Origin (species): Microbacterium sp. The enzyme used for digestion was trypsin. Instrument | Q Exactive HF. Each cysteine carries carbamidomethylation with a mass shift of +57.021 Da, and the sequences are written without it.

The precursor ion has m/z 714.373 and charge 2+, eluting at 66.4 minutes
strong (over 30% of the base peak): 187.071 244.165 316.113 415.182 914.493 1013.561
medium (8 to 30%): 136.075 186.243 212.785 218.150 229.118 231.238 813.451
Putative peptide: ADEVVTAINEAAPK
Posterior probability: 90%
Modified residues: none; Chemical formula: C61H102N16O23; Calculated mass: 1426.7304 Da; From protein: ATP-dependent zinc metalloprotease FtsH (ftsH, A0ACD4B7K3)
Peak annotations: 187.071 (b2), 229.118 (internal EV), 244.165 (y2), 316.113 (b3), 415.182 (b4), 813.451 (y8), 914.493 (y9), 1013.561 (y10)